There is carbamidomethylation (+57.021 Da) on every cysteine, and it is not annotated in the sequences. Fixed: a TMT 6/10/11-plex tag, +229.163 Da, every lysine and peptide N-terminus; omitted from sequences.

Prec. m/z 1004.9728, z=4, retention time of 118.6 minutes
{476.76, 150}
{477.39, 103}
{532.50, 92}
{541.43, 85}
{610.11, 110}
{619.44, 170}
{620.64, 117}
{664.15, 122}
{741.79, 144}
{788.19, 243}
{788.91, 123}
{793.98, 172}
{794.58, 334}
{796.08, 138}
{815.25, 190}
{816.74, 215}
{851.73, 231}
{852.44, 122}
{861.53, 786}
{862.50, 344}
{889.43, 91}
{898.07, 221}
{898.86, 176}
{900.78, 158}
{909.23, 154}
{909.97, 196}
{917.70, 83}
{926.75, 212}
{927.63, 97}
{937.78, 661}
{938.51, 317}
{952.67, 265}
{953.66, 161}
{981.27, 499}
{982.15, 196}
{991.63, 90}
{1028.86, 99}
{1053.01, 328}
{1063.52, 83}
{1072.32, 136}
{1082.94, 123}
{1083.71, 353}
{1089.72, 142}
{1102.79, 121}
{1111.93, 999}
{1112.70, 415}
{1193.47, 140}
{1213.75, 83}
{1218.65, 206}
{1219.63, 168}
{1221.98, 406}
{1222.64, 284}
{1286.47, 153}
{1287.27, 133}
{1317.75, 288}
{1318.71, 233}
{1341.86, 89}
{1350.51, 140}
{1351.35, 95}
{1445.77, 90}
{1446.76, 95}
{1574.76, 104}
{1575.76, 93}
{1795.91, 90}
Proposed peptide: QGSGSSQPMEVQEGYGFGSGDDPYSSAEPHVSGVK isolated at M+1, about even / Q(+0.98)GSGSSQPMEVQEGYGFGSGDDPYSSAEPHVSGVK, less likely / QGSGSSQPMEVQ(+0.98)EGYGFGSGDDPYSSAEPHVSGVK, less likely
Fragment assignments for the leading candidate:
532.50 y(3)
619.44 y(4)
952.67 y(7)
664.15 y(11)^2
793.98 y(13)^2
851.73 y(14)^2
909.23 y(15)^2
937.78 y(16)^2
981.27 y(17)^2
1082.94 y(19)^2
1111.93 y(20)^2
741.79 y(20)^3
1193.47 y(21)^2
796.08 y(21)^3
1221.98 y(22)^2
1286.47 y(23)^2
1350.51 y(24)^2
900.78 y(24)^3
861.53 b(7)
1089.72 b(9)
1218.65 b(10)
1317.75 b(11)
1445.77 b(12)
1574.76 b(13)
1028.86 b(18)^2
1072.32 b(19)^2
1102.79 y(20)-18^2
541.43 b(4)-18 or y(8)^2
862.50 b(7) 13C
953.66 y(7) 13C
1219.63 b(10) 13C
1318.71 b(11) 13C
1446.76 b(12) 13C
1575.76 b(13) 13C

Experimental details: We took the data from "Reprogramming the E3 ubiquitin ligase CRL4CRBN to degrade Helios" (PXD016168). organism=Homo sapiens. The sample: run type: fraction series; strain: Jurkat; material: cells; health: T-cell acute lymphoblastic leukemia cell line; time: 4 hours; tmt channels: vehicle (DMSO) x3, ALV1 1 µM, ALV2 1 µM; fraction: 19. Protease: trypsin. The fragmentation method was CID, and the measurements were made on Orbitrap Fusion Lumos. Fragment m/z values are accurate only to about 0.5.